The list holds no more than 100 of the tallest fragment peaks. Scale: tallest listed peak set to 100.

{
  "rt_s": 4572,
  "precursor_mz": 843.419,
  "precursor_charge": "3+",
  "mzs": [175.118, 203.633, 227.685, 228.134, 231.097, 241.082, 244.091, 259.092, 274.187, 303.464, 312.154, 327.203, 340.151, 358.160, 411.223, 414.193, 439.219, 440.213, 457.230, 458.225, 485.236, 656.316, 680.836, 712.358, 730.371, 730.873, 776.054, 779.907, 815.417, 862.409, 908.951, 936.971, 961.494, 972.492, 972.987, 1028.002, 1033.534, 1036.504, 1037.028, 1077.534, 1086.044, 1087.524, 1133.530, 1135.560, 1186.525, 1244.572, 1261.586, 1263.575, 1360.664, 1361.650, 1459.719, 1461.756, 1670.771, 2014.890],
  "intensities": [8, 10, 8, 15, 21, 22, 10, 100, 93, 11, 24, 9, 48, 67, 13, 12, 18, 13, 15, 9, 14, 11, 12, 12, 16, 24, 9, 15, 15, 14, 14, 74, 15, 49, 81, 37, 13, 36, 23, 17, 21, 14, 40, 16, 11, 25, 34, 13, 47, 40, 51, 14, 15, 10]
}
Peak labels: 175.12 (y1 +R), 274.19 (y2 +V), 862.41 (y7), 961.49 (y8 +V), 1133.53 (y10 +GD), 1261.59 (y11 +Q), 1360.66 (y12 +V), 680.84 (y12++), 1459.72 (y13 +V), 730.37 (y13++), 779.91 (y14++ +V), 815.42 (y15++ +A), 936.97 (y18++ +GGE), 972.49 (y19++ +A), 1036.50 (y20++ +Q), 1086.04 (y21++ +V), 259.09 (b2 +EE), 358.16 (b3 +V), 457.23 (b4 +V), 656.32 (b6 +QA), 1244.57 (y11-NH3), 1028.00 (y20-NH3++), 1077.53 (y21-NH3++), 241.08 (b2-H2O), 340.15 (b3-H2O), 439.22 (b4-H2O), 231.10 (a2), 228.13 (internal VQ), 244.09 (internal GGE), 327.20 (internal VVQ), 730.87 (y13++ M+1), 972.99 (y19++ M+1)
Matches: {"EEVVQAGGEAVVVQGDVTKEDDVR": "99%"}
Calculated monoisotopic mass: 2527.2402 Da; Protein: Glucose-1-dehydrogenase (BATR1942_20675, A0ABM5M4J9)

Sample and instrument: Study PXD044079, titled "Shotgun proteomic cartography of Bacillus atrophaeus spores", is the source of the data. The sample material stems from Bacillus atrophaeus ATCC 9372. Sample conditions: strain: ATCC 9372; material: spores; extract: SDS-PAGE single band, trypsin digest. Proteolytic enzyme: trypsin. Tandem mass spectra were obtained on Q Exactive HF.